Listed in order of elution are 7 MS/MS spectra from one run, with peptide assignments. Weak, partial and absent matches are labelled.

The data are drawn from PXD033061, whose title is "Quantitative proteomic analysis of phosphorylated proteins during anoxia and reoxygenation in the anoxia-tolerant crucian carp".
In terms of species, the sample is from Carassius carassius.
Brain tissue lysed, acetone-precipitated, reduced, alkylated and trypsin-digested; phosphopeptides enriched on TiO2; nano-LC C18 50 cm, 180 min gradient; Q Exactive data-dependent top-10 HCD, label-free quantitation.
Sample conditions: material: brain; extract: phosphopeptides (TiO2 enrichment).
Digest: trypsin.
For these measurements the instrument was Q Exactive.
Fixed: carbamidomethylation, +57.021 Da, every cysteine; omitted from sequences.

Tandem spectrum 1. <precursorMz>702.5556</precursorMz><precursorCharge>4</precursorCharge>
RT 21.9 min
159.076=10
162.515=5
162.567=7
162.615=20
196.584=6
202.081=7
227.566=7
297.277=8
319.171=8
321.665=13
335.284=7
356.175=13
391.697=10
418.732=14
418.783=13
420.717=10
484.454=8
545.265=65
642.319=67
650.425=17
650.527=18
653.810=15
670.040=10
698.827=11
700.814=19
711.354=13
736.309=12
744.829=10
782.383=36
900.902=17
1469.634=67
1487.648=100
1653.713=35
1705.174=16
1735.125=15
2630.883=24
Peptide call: SAAPRPPSGHDDPDSPSQQAS(ph)PPESGR
Probability: 0.90
Close rivals: none found
Interpreted peaks:
159.076=10 = b2
162.515=5 = ?
162.567=7 = ?
162.615=20 = ?
196.584=6 = ?
202.081=7 = ?
227.566=7 = ?
297.277=8 = ?
319.171=8 = y3
321.665=13 = y6²⁺
335.284=7 = ?
356.175=13 = y7-H3PO4²⁺
391.697=10 = y8-H3PO4²⁺
418.732=14 = ?
418.783=13 = ?
420.717=10 = ?
484.454=8 = ?
545.265=65 = y5
642.319=67 = y6
650.425=17 = ?
650.527=18 = ?
653.810=15 = ?
670.040=10 = ?
698.827=11 = ?
700.814=19 = b14²⁺
711.354=13 = ?
736.309=12 = ?
744.829=10 = ?
782.383=36 = y8-H3PO4
900.902=17 = ?
1469.634=67 = b15-H2O
1487.648=100 = b15
1653.713=35 = b17-H2O
1705.174=16 = ?
1735.125=15 = ?
2630.883=24 = ?

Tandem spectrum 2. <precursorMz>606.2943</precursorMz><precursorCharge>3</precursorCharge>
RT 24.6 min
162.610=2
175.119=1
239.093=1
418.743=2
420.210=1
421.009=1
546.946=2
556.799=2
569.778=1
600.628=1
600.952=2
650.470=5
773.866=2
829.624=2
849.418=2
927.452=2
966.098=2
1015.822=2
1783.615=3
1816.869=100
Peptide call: RNPARDEEGIFENNR
Probability: 0.90
Close rivals: none found
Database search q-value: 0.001
Interpreted peaks:
162.610=2 = ?
175.119=1 = y1
239.093=1 = ?
418.743=2 = ?
420.210=1 = b7²⁺
421.009=1 = ?
546.946=2 = ?
556.799=2 = ?
569.778=1 = b10²⁺
600.628=1 = ?
600.952=2 = ?
650.470=5 = ?
773.866=2 = y13²⁺
829.624=2 = ?
849.418=2 = y7
927.452=2 = ?
966.098=2 = ?
1015.822=2 = ?
1783.615=3 = ?
1816.869=100 = precursor

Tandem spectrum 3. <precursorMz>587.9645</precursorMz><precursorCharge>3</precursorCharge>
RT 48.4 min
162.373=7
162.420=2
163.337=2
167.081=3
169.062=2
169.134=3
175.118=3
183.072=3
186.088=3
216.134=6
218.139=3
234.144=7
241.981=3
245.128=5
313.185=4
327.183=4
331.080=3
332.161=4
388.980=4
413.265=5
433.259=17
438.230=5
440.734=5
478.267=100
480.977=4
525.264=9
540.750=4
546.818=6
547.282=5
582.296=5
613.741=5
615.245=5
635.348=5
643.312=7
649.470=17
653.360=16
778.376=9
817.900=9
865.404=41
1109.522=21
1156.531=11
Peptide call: KPSKPDPFSNADPFSK
Probability: 0.90
Close rivals: none found
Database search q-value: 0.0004
Interpreted peaks:
162.373=7 = ?
162.420=2 = ?
163.337=2 = ?
167.081=3 = ?
169.062=2 = ?
169.134=3 = ?
175.118=3 = ?
183.072=3 = ?
186.088=3 = internal-NA
216.134=6 = y2-H2O
218.139=3 = ?
234.144=7 = y2
241.981=3 = ?
245.128=5 = internal-PF
313.185=4 = b3
327.183=4 = b6²⁺
331.080=3 = ?
332.161=4 = internal-PFS
388.980=4 = ?
413.265=5 = ?
433.259=17 = ?
438.230=5 = internal-KPDP
440.734=5 = b8-NH3²⁺
478.267=100 = y4
480.977=4 = ?
525.264=9 = internal-PSKPD
540.750=4 = ?
546.818=6 = ?
547.282=5 = ?
582.296=5 = precursor-NH3³⁺
613.741=5 = ?
615.245=5 = ?
635.348=5 = b6-H2O
643.312=7 = ?
649.470=17 = ?
653.360=16 = b6
778.376=9 = y7
817.900=9 = ?
865.404=41 = y8
1109.522=21 = y10
1156.531=11 = ?

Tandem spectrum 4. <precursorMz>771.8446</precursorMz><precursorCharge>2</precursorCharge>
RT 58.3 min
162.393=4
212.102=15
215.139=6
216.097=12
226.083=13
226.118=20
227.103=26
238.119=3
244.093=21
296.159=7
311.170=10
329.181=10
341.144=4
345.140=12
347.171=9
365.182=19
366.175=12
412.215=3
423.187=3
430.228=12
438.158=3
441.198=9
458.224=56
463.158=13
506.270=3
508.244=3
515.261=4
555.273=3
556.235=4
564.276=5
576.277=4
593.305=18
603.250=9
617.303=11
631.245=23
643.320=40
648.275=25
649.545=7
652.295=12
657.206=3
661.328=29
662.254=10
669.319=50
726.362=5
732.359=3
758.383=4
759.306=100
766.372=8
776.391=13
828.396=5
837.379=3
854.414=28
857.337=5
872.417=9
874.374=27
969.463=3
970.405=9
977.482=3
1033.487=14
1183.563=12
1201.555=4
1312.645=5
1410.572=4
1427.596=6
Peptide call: ITNEPNPPTS(ph)PAQP
Probability: 0.85
Close rivals: ITNEPNPPT(ph)SPAQP 0.15
Localization is not certain.
Interpreted peaks for the leading candidate:
162.393=4 = ?
212.102=15 = internal-PN
215.139=6 = b2
216.097=12 = internal-TN
226.083=13 = internal-NE-H2O
226.118=20 = y2-H2O
227.103=26 = y2-NH3
238.119=3 = ?
244.093=21 = internal-NE
296.159=7 = internal-PPT
311.170=10 = b3-H2O
329.181=10 = b3
341.144=4 = internal-NEP
345.140=12 = internal-TNE
347.171=9 = ?
365.182=19 = ?
366.175=12 = ?
412.215=3 = y4
423.187=3 = ?
430.228=12 = a4
438.158=3 = ?
441.198=9 = b4-NH3
458.224=56 = b4
463.158=13 = internal-PPTS(ph)
506.270=3 = ?
508.244=3 = ?
515.261=4 = ?
555.273=3 = b5
556.235=4 = ?
564.276=5 = ?
576.277=4 = ?
593.305=18 = ?
603.250=9 = ?
617.303=11 = ?
631.245=23 = internal-PPTS(ph)PA
643.320=40 = ?
648.275=25 = ?
649.545=7 = ?
652.295=12 = b6-NH3
657.206=3 = ?
661.328=29 = ?
662.254=10 = y6-H2O
669.319=50 = b6
726.362=5 = ?
732.359=3 = ?
758.383=4 = ?
759.306=100 = y7-H2O
766.372=8 = b7
776.391=13 = y8-H3PO4
828.396=5 = ?
837.379=3 = ?
854.414=28 = ?
857.337=5 = y8-NH3
872.417=9 = ?
874.374=27 = y8
969.463=3 = ?
970.405=9 = y9-H2O
977.482=3 = ?
1033.487=14 = b10-H3PO4
1183.563=12 = ?
1201.555=4 = ?
1312.645=5 = ?
1410.572=4 = ?
1427.596=6 = ?

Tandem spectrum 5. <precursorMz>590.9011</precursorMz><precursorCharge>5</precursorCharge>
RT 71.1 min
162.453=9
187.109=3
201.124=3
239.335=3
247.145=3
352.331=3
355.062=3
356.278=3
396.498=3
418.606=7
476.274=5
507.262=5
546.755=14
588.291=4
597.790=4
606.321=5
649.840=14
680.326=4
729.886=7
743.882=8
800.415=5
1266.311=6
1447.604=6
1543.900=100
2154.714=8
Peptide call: GADVNAPDKHGITPLLSATYEGHVTCVK
Probability: 0.60
Close rivals: none found
Interpreted peaks:
162.453=9 = ?
187.109=3 = ?
201.124=3 = ?
239.335=3 = ?
247.145=3 = ?
352.331=3 = ?
355.062=3 = ?
356.278=3 = ?
396.498=3 = ?
418.606=7 = ?
476.274=5 = ?
507.262=5 = y4
546.755=14 = y9²⁺
588.291=4 = b12²⁺
597.790=4 = ?
606.321=5 = y5
649.840=14 = ?
680.326=4 = ?
729.886=7 = ?
743.882=8 = b15²⁺
800.415=5 = y7
1266.311=6 = ?
1447.604=6 = ?
1543.900=100 = ?
2154.714=8 = ?

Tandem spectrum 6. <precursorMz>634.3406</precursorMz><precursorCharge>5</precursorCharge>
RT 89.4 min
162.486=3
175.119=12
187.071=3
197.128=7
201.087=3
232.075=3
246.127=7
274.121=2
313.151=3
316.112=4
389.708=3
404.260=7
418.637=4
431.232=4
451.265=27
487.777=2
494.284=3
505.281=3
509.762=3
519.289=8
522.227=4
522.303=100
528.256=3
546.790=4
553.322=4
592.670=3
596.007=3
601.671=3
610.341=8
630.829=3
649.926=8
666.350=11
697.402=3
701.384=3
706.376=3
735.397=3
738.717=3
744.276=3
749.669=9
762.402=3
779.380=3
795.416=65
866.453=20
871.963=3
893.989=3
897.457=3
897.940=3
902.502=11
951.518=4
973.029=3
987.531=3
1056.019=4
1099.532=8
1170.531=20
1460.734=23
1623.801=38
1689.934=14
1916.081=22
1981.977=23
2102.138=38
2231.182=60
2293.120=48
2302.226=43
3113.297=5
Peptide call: NSKPIHTTILNPHVHLIGEEAACIAYIR
Probability: 0.90
Close rivals: none found
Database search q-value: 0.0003
Interpreted peaks:
162.486=3 = ?
175.119=12 = y1
187.071=3 = internal-GE
197.128=7 = ?
201.087=3 = internal-EA
232.075=3 = internal-AC
246.127=7 = internal-CI-CO
274.121=2 = internal-CI
313.151=3 = b3-NH3
316.112=4 = internal-GEE
389.708=3 = ?
404.260=7 = ?
418.637=4 = ?
431.232=4 = b8-H2O²⁺
451.265=27 = y3
487.777=2 = b9-H2O²⁺
494.284=3 = ?
505.281=3 = ?
509.762=3 = ?
519.289=8 = ?
522.227=4 = ?
522.303=100 = y4
528.256=3 = ?
546.790=4 = ?
553.322=4 = b10²⁺
592.670=3 = ?
596.007=3 = ?
601.671=3 = b16³⁺
610.341=8 = b11²⁺
630.829=3 = ?
649.926=8 = ?
666.350=11 = ?
697.402=3 = ?
701.384=3 = b19³⁺
706.376=3 = ?
735.397=3 = ?
738.717=3 = ?
744.276=3 = ?
749.669=9 = ?
762.402=3 = ?
779.380=3 = ?
795.416=65 = y6
866.453=20 = y7
871.963=3 = ?
893.989=3 = ?
897.457=3 = ?
897.940=3 = ?
902.502=11 = ?
951.518=4 = ?
973.029=3 = ?
987.531=3 = ?
1056.019=4 = ?
1099.532=8 = ?
1170.531=20 = ?
1460.734=23 = ?
1623.801=38 = ?
1689.934=14 = ?
1916.081=22 = b17
1981.977=23 = ?
2102.138=38 = b19
2231.182=60 = b20
2293.120=48 = ?
2302.226=43 = b21
3113.297=5 = ?

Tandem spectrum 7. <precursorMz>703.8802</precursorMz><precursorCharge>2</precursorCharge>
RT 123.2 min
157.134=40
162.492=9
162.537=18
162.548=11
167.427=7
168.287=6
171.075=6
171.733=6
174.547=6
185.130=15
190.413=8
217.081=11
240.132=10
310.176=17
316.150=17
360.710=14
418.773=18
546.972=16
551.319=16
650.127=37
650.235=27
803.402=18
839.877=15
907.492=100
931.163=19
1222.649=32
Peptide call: AITDVLQDLQYK
Probability: 0.90
Close rivals: none found
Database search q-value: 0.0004
Interpreted peaks:
157.134=40 = a2
162.492=9 = ?
162.537=18 = ?
162.548=11 = ?
167.427=7 = ?
168.287=6 = ?
171.075=6 = ?
171.733=6 = ?
174.547=6 = ?
185.130=15 = b2
190.413=8 = ?
217.081=11 = internal-TD
240.132=10 = ?
310.176=17 = y2
316.150=17 = internal-TDV
360.710=14 = ?
418.773=18 = ?
546.972=16 = ?
551.319=16 = y4
650.127=37 = ?
650.235=27 = ?
803.402=18 = ?
839.877=15 = ?
907.492=100 = y7
931.163=19 = ?
1222.649=32 = y10